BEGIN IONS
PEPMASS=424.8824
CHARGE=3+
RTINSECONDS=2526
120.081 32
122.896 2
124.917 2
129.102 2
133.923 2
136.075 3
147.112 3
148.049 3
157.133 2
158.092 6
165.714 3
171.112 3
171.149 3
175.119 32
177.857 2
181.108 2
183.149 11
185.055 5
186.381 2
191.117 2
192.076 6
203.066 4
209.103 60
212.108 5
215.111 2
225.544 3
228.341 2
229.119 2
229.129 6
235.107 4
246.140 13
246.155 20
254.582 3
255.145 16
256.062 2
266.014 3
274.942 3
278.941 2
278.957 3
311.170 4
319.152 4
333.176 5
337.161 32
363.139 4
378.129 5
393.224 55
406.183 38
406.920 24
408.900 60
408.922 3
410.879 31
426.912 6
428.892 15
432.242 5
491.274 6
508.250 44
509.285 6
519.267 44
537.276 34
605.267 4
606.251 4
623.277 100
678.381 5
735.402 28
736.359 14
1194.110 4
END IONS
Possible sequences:
1) AHQSIIDDFAR: 0.99
Modified residues: none
Theoretical neutral mass: 1271.6258 Da
Error: -0.4 ppm
Matched intensity: 63%
Cleavages seen: 8 of 10
Protein's organism: Candidatus Thiodictyon
Precursor neutral mass: 1271.625 Da
Fragment assignments:
- imm(F), 120.081
- y1-NH3, 158.092
- y1, 175.119
- a2, 181.108
- b2, 209.103
- internal ID, 229.119
- y2-NH3, 229.129
- y2, 246.155
- b3-H2O, 319.152
- b3, 337.161
- internal DDF, 378.129
- y3, 393.224
- b4-H2O, 406.183
- y4, 508.250
- a5, 509.285
- b5-H2O, 519.267
- b5, 537.276
- y5-H2O, 605.267
- y5-NH3, 606.251
- y5, 623.277
- y6, 736.359

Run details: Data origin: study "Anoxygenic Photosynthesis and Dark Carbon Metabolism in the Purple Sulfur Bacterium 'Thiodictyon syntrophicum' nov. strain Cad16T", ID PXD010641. This sample is of Candidatus Thiodictyon syntrophicum str. Cad16 origin. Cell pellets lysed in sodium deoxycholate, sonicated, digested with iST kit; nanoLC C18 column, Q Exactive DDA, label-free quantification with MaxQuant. The sample: strain: Cad16T; genome: GCA_002813775.1; material: cells from in situ dialysis bag culture; medium: autotrophic Pfennig's medium II; setting: Lake Cadagno chemocline, in situ. Peptides were generated by digestion with trypsin. Instrument: Q Exactive; fragmentation: HCD.